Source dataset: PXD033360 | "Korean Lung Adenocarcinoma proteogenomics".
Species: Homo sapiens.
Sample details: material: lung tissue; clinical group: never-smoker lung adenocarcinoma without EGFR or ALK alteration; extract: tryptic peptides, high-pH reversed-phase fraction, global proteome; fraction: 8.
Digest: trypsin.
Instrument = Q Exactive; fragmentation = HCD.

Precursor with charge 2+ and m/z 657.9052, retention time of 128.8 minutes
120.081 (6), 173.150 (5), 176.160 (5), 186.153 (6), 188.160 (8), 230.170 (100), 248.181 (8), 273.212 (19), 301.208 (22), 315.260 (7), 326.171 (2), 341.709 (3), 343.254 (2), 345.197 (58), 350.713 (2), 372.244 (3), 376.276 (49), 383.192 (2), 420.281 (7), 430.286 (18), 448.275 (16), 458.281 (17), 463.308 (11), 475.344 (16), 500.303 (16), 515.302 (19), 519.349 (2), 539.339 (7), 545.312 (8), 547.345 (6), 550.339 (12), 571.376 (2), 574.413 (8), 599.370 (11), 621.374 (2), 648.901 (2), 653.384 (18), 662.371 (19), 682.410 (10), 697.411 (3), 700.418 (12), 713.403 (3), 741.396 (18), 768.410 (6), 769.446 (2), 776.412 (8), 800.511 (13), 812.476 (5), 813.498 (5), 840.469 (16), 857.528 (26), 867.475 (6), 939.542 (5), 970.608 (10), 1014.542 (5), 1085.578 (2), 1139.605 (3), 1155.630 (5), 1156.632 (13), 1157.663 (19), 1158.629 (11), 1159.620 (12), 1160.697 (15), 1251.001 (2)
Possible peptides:
- [TMT6plex]-DIGPEVVK[TMT6plex] - 99%
Mods: a TMT 6/10/11-plex tag on the N-terminus and a TMT 6/10/11-plex tag on K8 | Molecular formula: C54[13C]8H105N11[15N]2O17 | Theoretical neutral mass: 1313.7960 Da | Precursor mass error: -0.2 ppm | Backbone bonds with an ion: 6 of 7 | From protein: Peroxisomal multifunctional enzyme type 2 (HSD17B4, P51659) | Residues: 637-644 | Species: Homo sapiens
What each peak is: 230.170 -> cleaved tag | 345.197 -> b1 | 376.276 -> y1 | 857.528 -> y6 | 515.302 -> b3 | 430.286 -> a2 | 741.396 -> b5 | 458.281 -> b2 | 840.469 -> b6 | 475.344 -> y2 | 800.511 -> y5 | 970.608 -> y7 | 574.413 -> y3 | 939.542 -> b7 | 812.476 -> a6 | 713.403 -> a5 | 648.901 -> precursor-H2O^2 | 326.171 -> PEV internal | 383.192 -> GPEV internal